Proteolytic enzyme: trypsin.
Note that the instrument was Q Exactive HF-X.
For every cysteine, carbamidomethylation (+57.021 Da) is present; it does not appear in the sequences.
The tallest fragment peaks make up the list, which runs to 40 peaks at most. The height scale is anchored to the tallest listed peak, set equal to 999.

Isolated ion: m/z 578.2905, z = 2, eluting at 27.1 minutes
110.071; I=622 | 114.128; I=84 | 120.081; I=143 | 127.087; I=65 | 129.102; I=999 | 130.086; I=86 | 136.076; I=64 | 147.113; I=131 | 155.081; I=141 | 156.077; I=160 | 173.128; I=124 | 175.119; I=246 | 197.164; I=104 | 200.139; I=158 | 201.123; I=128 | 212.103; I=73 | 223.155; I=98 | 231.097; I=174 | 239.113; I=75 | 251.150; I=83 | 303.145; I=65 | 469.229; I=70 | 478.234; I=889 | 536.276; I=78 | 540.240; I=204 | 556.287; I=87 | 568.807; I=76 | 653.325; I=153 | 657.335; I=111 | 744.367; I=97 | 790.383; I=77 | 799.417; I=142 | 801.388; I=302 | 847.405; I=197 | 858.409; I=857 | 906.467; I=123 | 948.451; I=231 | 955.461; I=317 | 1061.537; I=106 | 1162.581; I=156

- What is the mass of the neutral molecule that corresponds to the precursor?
  1154.566 Da, calculated as (m/z − 1.00728) × 2.

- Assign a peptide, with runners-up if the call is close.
  1) LSPGGSTAFYR (prob. 99%)

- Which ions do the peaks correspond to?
  120.081 imm F | 127.087 internal PG-28 | 136.076 imm Y | 155.081 internal PG | 173.128 a2 | 175.119 y1 | 201.123 b2 | 212.103 internal PGG | 469.229 y9-18^2 | 478.234 y9^2 | 556.287 y4 | 653.325 b8-18 | 657.335 y5 | 744.367 y6 | 801.388 y7 | 858.409 y8 | 955.461 y9

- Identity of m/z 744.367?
  The annotation at m/z 744.367 is y6, which stands for the last 6 residues (STAFYR), charge 1+.

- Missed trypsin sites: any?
  No.

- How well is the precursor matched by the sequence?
  The m/z should be 578.2933 in theory, so the error is -4.8 ppm.

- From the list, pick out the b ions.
  b2.